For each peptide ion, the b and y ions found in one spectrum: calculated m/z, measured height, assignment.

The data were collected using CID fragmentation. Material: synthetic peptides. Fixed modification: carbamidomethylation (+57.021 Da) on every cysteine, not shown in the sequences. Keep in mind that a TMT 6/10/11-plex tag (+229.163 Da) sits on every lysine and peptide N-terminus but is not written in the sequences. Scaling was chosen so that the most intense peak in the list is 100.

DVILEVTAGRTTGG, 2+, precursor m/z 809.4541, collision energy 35
335.156(1) y4
345.197(91) b1
444.266(69) b2
474.741(7) y10 2+
491.257(12) y5
531.283(4) y11 2+
548.279(16) y6
557.350(85) b3
587.825(2) y12 2+
619.316(25) y7
637.359(1) y13 2+
642.380(59) b10 2+
670.434(73) b4
692.904(11) b11 2+
720.363(55) y8
743.427(27) b12 2+
771.938(42) b13 2+
799.476(61) b5
819.432(69) y9
898.545(47) b6
948.474(66) y10
999.592(23) b7
1061.559(100) y11
1070.630(9) b8
1127.651(8) b9
1174.643(70) y12
1273.711(49) y13
1283.752(2) b10

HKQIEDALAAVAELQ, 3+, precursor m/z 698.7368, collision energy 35
260.160(2) y2
460.240(2) y4
547.840(2) b5 2+
559.309(1) y5
605.353(4) b6 2+
630.346(2) y6
640.872(14) b7 2+
732.932(14) b9 2+
768.451(37) b10 2+
814.467(15) y8
817.985(48) b11 2+
852.546(4) b3
853.504(28) b12 2+
918.025(100) b13 2+
974.567(28) b14 2+

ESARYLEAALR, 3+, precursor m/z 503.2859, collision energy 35
175.119(18) y1
215.642(1) y4 2+
288.203(3) y2
337.195(42) b4 2+
359.213(16) b1
418.727(6) b5 2+
430.277(47) y4
446.245(8) b2
475.269(8) b6 2+
496.288(1) y8 2+
517.282(12) b3
531.806(4) y9 2+
539.790(55) b7 2+
559.320(39) y5
575.309(82) b8 2+
610.827(100) b9 2+
667.369(88) b10 2+
672.404(20) y6
673.383(5) b4
835.467(23) y7
836.446(9) b5
1220.647(5) b9

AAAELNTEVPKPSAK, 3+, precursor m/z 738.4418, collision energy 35
301.207(4) b1
372.244(4) b2
376.276(6) y1
443.282(6) b3
447.313(1) y2
494.831(3) y5 2+
534.345(2) y3
543.358(100) y6 2+
572.324(16) b4
592.892(40) y7 2+
631.398(37) y4
657.413(6) y8 2+
685.408(21) b5
707.937(5) y9 2+
764.959(5) y10 2+
791.964(29) b11 2+
799.451(9) b6
821.501(11) y11 2+
884.006(1) b13 2+
886.022(4) y12 2+
900.499(3) b7
919.525(4) b14 2+
921.540(6) y13 2+
957.059(5) y14 2+
988.656(4) y5
1029.541(54) b8
1085.708(32) y6
1128.610(25) b9
1184.777(2) y7

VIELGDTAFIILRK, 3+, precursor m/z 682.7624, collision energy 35
329.239(13) b1
376.276(11) y1
436.318(1) y5 2+
442.323(7) b2
509.852(3) y6 2+
532.377(2) y2
545.371(3) y7 2+
571.365(21) b3
595.895(100) y8 2+
645.461(4) y3
653.408(2) y9 2+
684.449(2) b4
738.461(16) y11 2+
741.471(14) b5
758.545(5) y4
802.982(11) y12 2+
836.006(10) b13 2+
856.498(30) b6
859.524(30) y13 2+
871.629(3) y5
957.545(1) b7
1018.697(2) y6
1028.583(7) b8
1089.735(1) y7
1175.651(4) b9
1190.782(2) y8
1288.735(2) b10
1362.831(2) y10
1401.819(1) b11
1475.915(1) y11

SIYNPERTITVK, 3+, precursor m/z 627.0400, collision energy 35
288.700(5) y3 2+
317.202(14) b1
376.276(52) y1
430.286(17) b2
473.816(100) y6 2+
475.344(33) y2
545.298(38) b7 2+
576.392(74) y3
586.864(40) y8 2+
593.350(24) b3
595.822(14) b8 2+
643.885(10) y9 2+
652.364(7) b9 2+
689.476(33) y4
702.888(12) b10 2+
707.393(76) b4
725.417(40) y10 2+
752.422(21) b11 2+
781.959(43) y11 2+
790.524(48) y5
804.445(2) b5
933.488(38) b6

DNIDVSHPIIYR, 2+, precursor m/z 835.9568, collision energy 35
338.182(3) y2
345.197(13) b1
451.266(3) y3
459.240(15) b2
505.759(6) b7 2+
554.285(3) b8 2+
564.350(1) y4
572.324(11) b3
610.827(17) b9 2+
661.403(35) y5
663.862(3) y11 2+
667.369(16) b10 2+
687.351(100) b4
748.901(6) b11 2+
786.419(19) b5
798.462(13) y6
873.452(18) b6
885.494(24) y7
984.562(87) y8
1010.510(21) b7
1099.589(26) y9
1107.563(1) b8
1212.674(7) y10
1220.647(5) b9
1326.716(18) y11
1333.731(4) b10
1496.795(8) b11

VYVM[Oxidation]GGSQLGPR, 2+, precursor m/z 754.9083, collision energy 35
272.172(2) y2
329.239(82) b1
442.277(10) y4
492.302(58) b2
570.336(8) y5
590.793(3) y11 2+
591.370(68) b3
657.368(5) y6
714.389(52) y7
738.406(17) b4
771.411(47) y8
795.427(5) b5
852.449(5) b6
918.446(33) y9
939.481(5) b7
1017.515(30) y10
1067.539(12) b8
1180.578(3) y11
1180.623(100) b9
1237.645(15) b10
1334.698(3) b11

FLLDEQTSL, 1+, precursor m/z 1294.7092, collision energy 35
377.239(6) b1
490.323(17) b2
603.407(20) b3
718.434(100) b4
847.476(42) b5
918.478(2) y8
975.535(58) b6
1076.583(42) b7
1163.615(30) b8